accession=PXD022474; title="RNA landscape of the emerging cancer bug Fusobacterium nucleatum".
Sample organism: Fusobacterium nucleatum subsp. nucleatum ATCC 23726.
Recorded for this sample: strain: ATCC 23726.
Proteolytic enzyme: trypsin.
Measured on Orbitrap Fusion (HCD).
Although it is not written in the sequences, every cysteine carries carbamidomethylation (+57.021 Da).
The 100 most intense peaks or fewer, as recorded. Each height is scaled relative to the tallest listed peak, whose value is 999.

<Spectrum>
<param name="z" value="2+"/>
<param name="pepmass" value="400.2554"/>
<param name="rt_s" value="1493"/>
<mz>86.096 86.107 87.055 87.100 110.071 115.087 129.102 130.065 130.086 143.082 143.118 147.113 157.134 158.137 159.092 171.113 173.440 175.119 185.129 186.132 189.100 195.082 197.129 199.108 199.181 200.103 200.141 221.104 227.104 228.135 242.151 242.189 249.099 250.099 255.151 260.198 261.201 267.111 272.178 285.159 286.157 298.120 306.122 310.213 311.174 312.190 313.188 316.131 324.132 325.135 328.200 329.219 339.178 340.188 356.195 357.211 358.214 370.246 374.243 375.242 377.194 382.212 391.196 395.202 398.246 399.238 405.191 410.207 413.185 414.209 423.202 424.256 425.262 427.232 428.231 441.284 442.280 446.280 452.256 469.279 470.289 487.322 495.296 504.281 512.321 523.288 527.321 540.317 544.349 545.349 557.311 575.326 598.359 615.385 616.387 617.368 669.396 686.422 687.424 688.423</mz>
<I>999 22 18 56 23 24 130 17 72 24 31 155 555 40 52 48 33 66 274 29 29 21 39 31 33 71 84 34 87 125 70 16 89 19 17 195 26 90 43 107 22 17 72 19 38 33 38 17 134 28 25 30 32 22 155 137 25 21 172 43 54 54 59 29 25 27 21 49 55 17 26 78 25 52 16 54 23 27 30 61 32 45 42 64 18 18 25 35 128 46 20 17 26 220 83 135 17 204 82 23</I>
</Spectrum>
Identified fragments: y1 +K at 147.113, y2 +L at 260.198, y3 +N at 374.243, y4 +L at 487.322, y5 +G at 544.349, y6 +A at 615.385, y7 +A at 686.422, b2 +IA at 185.129, b4 +AG at 313.188, b6 +LN at 540.317, y1-H2O at 129.102, y1-NH3 at 130.086, y2-H2O at 242.189, y3-NH3 at 357.211, y5-NH3 at 527.321, y6-NH3 at 598.359, y7-NH3 at 669.396, b6-NH3 at 523.288, a2 at 157.134, a6 at 512.321, int AA-CO at 115.087, int AA at 143.082, int GL-CO at 143.118, int GL at 171.113, int AAG at 200.103, int LN-CO at 200.141, int LN at 228.135, int AGL at 242.151, int GLN at 285.159, int AGLN at 356.195, imm L/I at 86.096, imm N at 87.055, imm L/I+i at 87.100, a2+i at 158.137, b2+i at 186.132, y2+i at 261.201, y3-NH3+i at 358.214, y3+i at 375.242, y5+i at 545.349, y6+i at 616.387, y7+i at 687.424, y7+2i at 688.423
Shortlist:
1. IAAGLNLK - secure
Modifications: none
Elemental formula: C36H66N10O10
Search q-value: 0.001
Protein: Cell shape-determining protein MreB (ppx, D5RDX3)
Location: 311-318
Taxon: Fusobacterium nucleatum
Order taken from the database: none